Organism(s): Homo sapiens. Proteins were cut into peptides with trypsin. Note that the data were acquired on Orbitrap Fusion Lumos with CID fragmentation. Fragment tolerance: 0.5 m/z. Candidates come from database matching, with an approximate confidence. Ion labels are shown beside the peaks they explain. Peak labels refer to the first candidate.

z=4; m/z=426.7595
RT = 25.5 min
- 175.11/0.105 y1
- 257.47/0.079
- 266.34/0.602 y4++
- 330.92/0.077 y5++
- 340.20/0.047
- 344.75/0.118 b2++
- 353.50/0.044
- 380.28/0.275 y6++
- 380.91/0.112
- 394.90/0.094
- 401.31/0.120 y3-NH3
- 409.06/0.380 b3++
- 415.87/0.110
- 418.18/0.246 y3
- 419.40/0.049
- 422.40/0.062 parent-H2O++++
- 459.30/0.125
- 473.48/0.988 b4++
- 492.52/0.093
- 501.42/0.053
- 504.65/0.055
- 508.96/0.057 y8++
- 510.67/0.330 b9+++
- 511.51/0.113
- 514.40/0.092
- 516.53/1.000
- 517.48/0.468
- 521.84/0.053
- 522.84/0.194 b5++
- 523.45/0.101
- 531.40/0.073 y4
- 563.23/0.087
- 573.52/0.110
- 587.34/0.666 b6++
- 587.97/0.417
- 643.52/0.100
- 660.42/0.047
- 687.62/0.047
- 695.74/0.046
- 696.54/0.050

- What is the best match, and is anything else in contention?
  (+229.16)-TK(+229.16)QEVEISRR
Match confidence: 0.99

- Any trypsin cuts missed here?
  2, C-terminal to K2 and R9.